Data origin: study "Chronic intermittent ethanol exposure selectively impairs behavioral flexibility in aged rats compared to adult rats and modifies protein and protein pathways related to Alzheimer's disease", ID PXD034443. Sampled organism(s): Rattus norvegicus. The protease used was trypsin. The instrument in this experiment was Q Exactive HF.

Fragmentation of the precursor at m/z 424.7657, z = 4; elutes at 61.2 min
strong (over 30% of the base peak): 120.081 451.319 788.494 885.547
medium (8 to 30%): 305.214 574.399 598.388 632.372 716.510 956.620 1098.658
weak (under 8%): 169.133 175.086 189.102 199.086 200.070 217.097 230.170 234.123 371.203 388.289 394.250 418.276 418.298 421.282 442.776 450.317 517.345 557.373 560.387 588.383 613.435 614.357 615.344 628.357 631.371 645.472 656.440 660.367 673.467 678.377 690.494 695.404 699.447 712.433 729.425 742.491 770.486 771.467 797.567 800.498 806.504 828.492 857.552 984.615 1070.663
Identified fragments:
120.081: Imm-F
305.214: whole tag
371.203: int. RVD
418.298: b_1
451.319: y_1
557.373: b_2-NH3
574.399: b_2
598.388: y_2
614.357: b_8-H2O++
631.371: y_8-NH3++
645.472: a_3
656.440: b_3-NH3
673.467: b_3
695.404: y_3-NH3
712.433: y_3
770.486: b_4-H2O
771.467: b_4-NH3
788.494: b_4
857.552: a_5
885.547: b_5
956.620: a_6
984.615: b_6
1070.663: a_7
1098.658: b_7
Peptide matches: {"[TMTpro]-LRVDPVNFK[TMTpro]": "99%"}
Modifications: a TMTpro tag on the N-terminus and a TMTpro tag on K9
Molecular formula: C66[13C]14H132N16[15N]4O19
Monoisotopic mass: 1695.0329 Da
Precursor mass error: +0.5 ppm
Intensity explained: 76%
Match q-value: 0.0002
Observed mass: 1695.034 Da
Order not shown by the fragments: none